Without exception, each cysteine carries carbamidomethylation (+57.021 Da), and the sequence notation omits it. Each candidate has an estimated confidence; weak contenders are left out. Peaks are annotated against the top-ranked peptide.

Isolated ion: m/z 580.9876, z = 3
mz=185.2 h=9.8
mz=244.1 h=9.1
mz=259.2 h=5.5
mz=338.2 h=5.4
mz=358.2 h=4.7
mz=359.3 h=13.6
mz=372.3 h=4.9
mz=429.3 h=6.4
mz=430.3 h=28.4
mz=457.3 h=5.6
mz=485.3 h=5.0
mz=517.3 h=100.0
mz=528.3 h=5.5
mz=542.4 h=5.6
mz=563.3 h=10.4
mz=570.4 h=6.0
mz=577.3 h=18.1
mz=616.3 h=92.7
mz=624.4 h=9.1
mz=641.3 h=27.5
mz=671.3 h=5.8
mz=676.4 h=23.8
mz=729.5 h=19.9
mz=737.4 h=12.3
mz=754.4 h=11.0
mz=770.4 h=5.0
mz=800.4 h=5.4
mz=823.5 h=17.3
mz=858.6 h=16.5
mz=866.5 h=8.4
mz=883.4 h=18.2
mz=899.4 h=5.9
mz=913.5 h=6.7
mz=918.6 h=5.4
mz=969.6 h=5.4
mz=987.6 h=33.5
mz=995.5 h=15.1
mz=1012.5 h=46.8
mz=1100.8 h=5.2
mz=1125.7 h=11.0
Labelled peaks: y3 = 359.3; y4 = 430.3; y5 = 517.3; y5++ = 259.2; y6 = 616.3; y7 = 729.5; y8 = 858.6; y9 = 987.6; y10 = 1100.8; b5 = 570.4; b6 = 641.3; b7 = 754.4; b8 = 883.4; b9 = 1012.5; b10 = 1125.7; b10++ = 563.3; y9-H2O = 969.6; y9-H2O++ = 485.3; y11-H2O++ = 577.3; b6-NH3 = 624.4; b7-NH3 = 737.4; b8-NH3 = 866.5; b9-NH3 = 995.5; a2 = 185.2
Shortlist:
#1 VINENAIEEIVSAIAR, 99%
Modifications: none | Formula: C75H129N21O26 | Monoisotopic mass: 1739.9418 Da | Explained intensity: 81% | Order not fixed by the main ion series: V1-N5, I14-R16

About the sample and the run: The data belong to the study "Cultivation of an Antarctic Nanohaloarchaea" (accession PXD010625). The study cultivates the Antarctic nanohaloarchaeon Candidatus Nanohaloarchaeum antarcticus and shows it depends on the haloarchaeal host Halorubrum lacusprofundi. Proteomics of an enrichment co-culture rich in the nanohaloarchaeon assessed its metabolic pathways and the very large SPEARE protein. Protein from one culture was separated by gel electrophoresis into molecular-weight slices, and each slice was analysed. Conditions of this sample: run type: fraction series; organism: Candidatus Nanohaloarchaeum antarcticus with Halorubrum lacusprofundi (enrichment co-culture); material: cells (whole cell protein extract); extract: SDS-PAGE gel slice, in-gel trypsin digest; fraction: gel slice 95-175 kDa. The protease here was trypsin. The data come from Orbitrap Fusion Lumos. Fragment m/z values are accurate only to about 0.5.